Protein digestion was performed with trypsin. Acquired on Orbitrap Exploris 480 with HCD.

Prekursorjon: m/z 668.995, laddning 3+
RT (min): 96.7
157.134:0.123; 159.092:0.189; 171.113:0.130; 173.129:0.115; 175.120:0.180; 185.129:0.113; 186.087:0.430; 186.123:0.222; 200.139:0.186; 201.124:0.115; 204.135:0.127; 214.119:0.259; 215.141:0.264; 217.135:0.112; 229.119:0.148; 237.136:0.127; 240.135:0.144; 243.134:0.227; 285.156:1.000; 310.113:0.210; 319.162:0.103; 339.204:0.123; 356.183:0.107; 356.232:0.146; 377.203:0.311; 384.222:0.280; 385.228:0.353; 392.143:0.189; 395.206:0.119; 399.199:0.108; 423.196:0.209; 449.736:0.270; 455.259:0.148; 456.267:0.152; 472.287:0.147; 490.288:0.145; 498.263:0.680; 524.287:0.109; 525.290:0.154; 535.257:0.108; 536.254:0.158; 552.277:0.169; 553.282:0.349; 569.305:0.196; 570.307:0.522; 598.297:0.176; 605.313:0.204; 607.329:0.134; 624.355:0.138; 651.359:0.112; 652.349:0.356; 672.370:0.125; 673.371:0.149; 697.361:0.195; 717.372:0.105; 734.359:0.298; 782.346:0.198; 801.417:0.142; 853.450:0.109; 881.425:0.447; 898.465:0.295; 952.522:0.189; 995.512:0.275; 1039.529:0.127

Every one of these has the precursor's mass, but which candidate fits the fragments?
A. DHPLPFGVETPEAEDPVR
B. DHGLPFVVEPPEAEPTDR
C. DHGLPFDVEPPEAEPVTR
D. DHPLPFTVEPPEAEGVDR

C: DHGLPFDVEPPEAEPVTR. Matched b and y fragment ions: 2 for A, 3 for B, 12 for C and 1 for D.

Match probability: 0.99
Peak identities: 175.120 (y1); 310.113 (b3); 395.206 (a4); 423.196 (b4); 449.736 (y8++); 455.259 (y4-NH3); 472.287 (y4); 498.263 (y9++); 672.370 (y6); 734.359 (y13-H2O++); 782.346 (b7); 801.417 (y7); 881.425 (b8); 898.465 (y8); 995.512 (y9)